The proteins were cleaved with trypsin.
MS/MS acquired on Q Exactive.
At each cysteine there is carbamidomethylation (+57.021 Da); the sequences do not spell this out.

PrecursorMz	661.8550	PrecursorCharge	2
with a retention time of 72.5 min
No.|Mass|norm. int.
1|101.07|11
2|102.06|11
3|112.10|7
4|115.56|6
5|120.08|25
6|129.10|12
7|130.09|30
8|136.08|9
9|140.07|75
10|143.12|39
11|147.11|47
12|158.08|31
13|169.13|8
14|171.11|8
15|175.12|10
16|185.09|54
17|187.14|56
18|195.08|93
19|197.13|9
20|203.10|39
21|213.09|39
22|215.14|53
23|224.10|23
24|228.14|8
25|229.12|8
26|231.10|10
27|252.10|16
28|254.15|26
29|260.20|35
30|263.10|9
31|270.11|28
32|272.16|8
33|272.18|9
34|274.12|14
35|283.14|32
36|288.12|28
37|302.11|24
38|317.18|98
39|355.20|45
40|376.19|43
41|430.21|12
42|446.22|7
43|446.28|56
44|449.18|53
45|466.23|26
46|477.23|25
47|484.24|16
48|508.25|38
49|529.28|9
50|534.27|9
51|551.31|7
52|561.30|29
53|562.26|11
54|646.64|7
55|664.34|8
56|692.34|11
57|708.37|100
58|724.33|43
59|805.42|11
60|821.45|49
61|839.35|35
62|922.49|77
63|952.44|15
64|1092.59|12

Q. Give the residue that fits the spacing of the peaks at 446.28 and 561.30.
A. The residue matching the gap of 115.02 is aspartate (D), residue mass 115.03.

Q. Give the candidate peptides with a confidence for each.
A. ETGLTIFDWIK
Confidence: 0.99

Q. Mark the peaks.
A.
102.06 → a_1
120.08 → imm F
129.10 → y_1-H2O
130.09 → y_1-NH3
147.11 → y_1
203.10 → a_2
213.09 → b_2-H2O
231.10 → b_2
254.15 → internal TGL-H2O
260.20 → y_2
270.11 → b_3-H2O
272.16 → internal TGL
288.12 → b_3
376.19 → internal IFD
446.28 → y_3
449.18 → internal FDW
477.23 → internal TIFD
484.24 → b_5-H2O
561.30 → y_4
562.26 → internal IFDW
708.37 → y_5
821.45 → y_6
922.49 → y_7
Probably co-isolated: YPGQFVIVQIDTDFGER (3+, m/z 662.00): y_1 175.12, y_4 508.25, b_6 692.34, y_6 724.33, b_7 805.42, y_7 839.35, y_8 952.44